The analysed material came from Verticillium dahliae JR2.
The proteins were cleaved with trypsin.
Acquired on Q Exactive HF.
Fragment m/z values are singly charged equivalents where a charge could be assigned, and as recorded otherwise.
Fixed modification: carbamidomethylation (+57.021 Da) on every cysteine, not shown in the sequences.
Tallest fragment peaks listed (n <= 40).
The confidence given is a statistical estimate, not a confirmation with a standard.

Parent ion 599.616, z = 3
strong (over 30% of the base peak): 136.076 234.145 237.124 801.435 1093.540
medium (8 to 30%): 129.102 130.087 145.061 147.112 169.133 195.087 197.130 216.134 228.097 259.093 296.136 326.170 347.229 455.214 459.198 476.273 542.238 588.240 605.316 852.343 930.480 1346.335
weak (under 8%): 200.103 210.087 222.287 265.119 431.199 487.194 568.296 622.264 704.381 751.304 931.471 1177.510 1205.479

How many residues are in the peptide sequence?
Residues: 16.

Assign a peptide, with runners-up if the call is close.
1. GSTYTGHYEPVEEISK [0.99]

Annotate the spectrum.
{"801.435": "y7+", "136.076": "Imm-Y", "234.145": "y2+", "1093.540": "y9+", "237.124": "internal TY-CO", "605.316": "y5+", "129.102": "y1-H2O+", "455.214": "internal EPVE", "228.097": "b3-H2O+", "147.112": "y1+", "930.480": "y8+", "459.198": "internal YTGH", "296.136": "internal TGH", "347.229": "y3+", "130.087": "y1-NH3+", "326.170": "internal EPV", "476.273": "y4+", "169.133": "internal PV-CO", "259.093": "internal EE", "216.134": "y2-H2O+", "145.061": "b2+", "195.087": "internal GH", "197.130": "internal PV", "704.381": "y6+", "487.194": "internal GHYE", "265.119": "internal TY", "568.296": "internal PVEEI"}

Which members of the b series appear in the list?
b2.

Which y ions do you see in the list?
y1, y2, y3, y4, y5, y6, y7, y8 and y9.

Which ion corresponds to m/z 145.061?
What appears at m/z 145.061 is b2+, namely the first 2 residues (GS), charge 1+.